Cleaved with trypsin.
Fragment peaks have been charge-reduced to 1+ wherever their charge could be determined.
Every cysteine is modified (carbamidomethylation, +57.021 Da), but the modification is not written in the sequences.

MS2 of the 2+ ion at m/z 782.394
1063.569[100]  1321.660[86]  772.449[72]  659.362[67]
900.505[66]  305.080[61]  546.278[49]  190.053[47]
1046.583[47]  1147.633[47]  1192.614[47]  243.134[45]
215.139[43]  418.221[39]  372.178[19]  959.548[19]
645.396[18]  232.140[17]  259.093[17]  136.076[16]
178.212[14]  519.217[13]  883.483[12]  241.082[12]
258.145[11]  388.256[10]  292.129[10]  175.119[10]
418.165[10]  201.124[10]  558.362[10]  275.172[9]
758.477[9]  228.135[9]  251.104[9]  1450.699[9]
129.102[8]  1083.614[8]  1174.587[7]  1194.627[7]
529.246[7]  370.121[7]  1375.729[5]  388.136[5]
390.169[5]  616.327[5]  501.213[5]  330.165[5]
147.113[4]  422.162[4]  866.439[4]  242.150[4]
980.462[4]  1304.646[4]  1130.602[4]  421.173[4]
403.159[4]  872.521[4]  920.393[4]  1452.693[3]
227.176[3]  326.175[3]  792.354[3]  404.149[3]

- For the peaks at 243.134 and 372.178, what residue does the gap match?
  The two peaks differ by 129.044; this matches glutamate (E), residue mass 129.043.

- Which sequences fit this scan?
  - LEEEYQLLQWGR [confident]

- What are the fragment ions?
  1063.569 is y8; 1321.660 is y10; 772.449 is y6; 659.362 is y5; 900.505 is y7; 546.278 is y4; 1192.614 is y9; 243.134 is b2; 215.139 is a2; 418.221 is y3; 372.178 is b3; 232.140 is y2; 259.093 is int(EE); 136.076 is Imm-Y; 883.483 is y7-NH3; 241.082 is int(EE-H2O); 292.129 is int(YQ); 175.119 is y1; 1450.699 is y11; 388.136 is int(EEE); 242.150 is int(QL); 421.173 is int(EYQ); 403.159 is int(EYQ-H2O); 227.176 is int(LL)